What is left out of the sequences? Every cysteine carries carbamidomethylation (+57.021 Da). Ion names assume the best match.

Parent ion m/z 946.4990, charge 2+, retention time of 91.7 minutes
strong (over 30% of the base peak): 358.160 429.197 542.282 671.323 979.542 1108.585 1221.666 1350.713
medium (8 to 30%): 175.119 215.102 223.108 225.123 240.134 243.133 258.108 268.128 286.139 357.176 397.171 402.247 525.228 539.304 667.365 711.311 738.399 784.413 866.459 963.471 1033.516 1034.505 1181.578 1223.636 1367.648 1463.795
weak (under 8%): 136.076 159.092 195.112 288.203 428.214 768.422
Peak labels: y(1) = 175.119, LE-H2O internal = 225.123, LE internal = 243.133, y(2) = 288.203, y(3) = 402.247, NALE internal = 428.214, y(4) = 539.304, y(5) = 667.365, y(6) = 738.399, b(7) = 784.413, y(7) = 866.459, y(8) = 979.542, y(9) = 1108.585, y(10) = 1221.666, y(11) = 1350.713, y(12) = 1463.795
Assignment: [+43.0058]-TVNALEIELQAQHNLR - moderate

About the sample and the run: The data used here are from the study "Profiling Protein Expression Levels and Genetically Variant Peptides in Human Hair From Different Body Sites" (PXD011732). Sample source (organism): Homo sapiens. Digest: trypsin. The spectra come from Q Exactive, and fragmentation was by HCD.